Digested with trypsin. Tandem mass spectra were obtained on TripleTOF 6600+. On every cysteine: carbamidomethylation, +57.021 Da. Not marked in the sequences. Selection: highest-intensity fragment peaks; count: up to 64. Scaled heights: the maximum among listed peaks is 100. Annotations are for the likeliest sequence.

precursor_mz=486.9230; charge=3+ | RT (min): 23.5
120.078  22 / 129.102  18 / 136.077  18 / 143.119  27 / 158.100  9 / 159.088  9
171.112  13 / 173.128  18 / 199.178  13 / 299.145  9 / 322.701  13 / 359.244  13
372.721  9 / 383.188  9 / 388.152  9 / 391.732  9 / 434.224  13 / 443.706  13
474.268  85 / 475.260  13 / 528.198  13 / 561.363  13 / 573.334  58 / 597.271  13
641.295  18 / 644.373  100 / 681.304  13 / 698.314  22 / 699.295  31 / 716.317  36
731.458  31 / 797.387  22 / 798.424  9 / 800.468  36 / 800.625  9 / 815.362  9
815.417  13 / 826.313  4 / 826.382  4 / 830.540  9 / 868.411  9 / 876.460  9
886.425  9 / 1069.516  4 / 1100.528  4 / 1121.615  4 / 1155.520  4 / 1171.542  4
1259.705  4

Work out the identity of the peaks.
143.119 is int. LG-CO, 171.112 is int. LG, 359.244 is y3+, 388.152 is b4+, 391.732 is y8-H2O++, 474.268 is y4+, 528.198 is b6-H2O+, 573.334 is y5+, 641.295 is b7-H2O+, 644.373 is y6+, 698.314 is b8-H2O+, 699.295 is b8-NH3+, 716.317 is b8+, 797.387 is b9-H2O+, 800.468 is y8+, 868.411 is b10-H2O+, 886.425 is b10+, 1100.528 is b12+, 1171.542 is b13+

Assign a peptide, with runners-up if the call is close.
NGTDGTLGVAVDALR
Match confidence: 0.99

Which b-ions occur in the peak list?
b4, b8, b10, b12 and b13.